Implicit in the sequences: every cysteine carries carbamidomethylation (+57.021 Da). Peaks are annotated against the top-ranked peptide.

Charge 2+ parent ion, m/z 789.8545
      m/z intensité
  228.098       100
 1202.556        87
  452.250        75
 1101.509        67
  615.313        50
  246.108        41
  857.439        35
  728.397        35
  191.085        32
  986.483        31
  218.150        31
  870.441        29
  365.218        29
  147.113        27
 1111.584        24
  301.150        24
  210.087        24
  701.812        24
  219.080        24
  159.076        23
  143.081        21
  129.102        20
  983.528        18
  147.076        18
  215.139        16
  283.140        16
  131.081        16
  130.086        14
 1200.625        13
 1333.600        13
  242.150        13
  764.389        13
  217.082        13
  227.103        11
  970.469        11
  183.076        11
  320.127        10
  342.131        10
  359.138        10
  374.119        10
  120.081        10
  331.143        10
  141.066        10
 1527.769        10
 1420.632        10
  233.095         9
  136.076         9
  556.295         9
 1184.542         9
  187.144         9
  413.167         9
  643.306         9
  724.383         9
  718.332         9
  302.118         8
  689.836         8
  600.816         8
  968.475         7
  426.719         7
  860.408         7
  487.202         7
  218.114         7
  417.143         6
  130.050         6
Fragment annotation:
y1	147.11
y2	218.15
y3	365.22
y4	452.25
y5	615.31
y6	728.40
y7	857.44
y8	986.48
y9	1101.51
y10	1202.56
y11	1333.60
y12	1420.63
b2	159.08
b3	246.11
y1-H2O	129.10
y1-NH3	130.09
y8-H2O	968.48
y10-H2O	1184.54
y12-H2O^2+	701.81
b2-H2O	141.07
b3-H2O	228.10
b4-H2O	359.14
a2	131.08
a3	218.11
internal-SM-CO	191.09
internal-TD	217.08
internal-SM	219.08
internal-MT	233.10
internal-SMT-H2O	302.12
internal-SMT	320.13
internal-DEE	374.12
internal-DEEL	487.20
imm. F	120.08
imm. Y	136.08
Peptide call: ASSMTDEELYSFAK (confident)
Molecular formula: C68H103N15O26S; Monoisotopic mass: 1577.6919 Da; Matched intensity: 70%; Bond coverage: 12 of 13; Protein: pyridoxal 5'-phosphate synthase (glutamine hydrolyzing) (A0A0F7SIU1); Species: Phaffia rhodozyma; Order taken from the database: A1-S2

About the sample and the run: Species sampled: Phaffia rhodozyma. Recorded for this sample: strain: CBS 6938; genotype: wild type; material: cells; time: 12 h culture; extract: K-ε-GG ubiquitin remnant peptide enrichment. The digest was prepared with trypsin. MS instrument: Q Exactive HF-X | fragmentation: HCD.